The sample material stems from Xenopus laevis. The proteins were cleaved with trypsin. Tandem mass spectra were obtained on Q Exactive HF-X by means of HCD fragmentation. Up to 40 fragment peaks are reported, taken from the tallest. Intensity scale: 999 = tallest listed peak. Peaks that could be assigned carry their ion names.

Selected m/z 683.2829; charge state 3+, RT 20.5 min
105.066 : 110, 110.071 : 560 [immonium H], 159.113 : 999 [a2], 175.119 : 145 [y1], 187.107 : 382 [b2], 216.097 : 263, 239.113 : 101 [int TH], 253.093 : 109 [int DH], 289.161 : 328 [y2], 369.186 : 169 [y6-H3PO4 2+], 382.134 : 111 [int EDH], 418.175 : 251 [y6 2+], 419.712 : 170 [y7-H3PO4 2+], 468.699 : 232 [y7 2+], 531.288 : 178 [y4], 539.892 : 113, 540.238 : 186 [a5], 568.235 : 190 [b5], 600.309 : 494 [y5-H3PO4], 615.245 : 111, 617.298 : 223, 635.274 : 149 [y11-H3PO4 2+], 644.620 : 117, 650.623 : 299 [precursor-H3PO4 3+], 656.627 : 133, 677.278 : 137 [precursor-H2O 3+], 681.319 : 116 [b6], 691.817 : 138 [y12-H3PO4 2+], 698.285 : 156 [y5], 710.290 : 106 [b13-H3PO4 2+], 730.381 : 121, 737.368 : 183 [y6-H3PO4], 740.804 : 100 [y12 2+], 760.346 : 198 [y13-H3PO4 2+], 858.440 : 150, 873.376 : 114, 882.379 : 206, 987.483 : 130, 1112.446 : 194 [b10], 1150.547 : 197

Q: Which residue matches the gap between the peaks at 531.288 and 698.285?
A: The gap equals 166.997 and corresponds to serine (S) with phosphorylation, which has a residue mass of 166.998.

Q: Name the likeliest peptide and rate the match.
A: SVEDHLNSDDTHS[Phospho]LENR (prob. 0.99)

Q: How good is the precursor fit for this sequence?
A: With a calculated m/z of 683.2833, the error comes to -0.6 ppm.

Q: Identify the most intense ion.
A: You are looking at a2 at m/z 159.113, which corresponds to the first 2 residues (SV), charge 1+, minus CO.

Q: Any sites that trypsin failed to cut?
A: None present.

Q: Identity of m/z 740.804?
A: Ion: y12 2+. m/z: 740.804. Corresponds to the last 12 residues (LNSDDTHSLENR), charge 2+.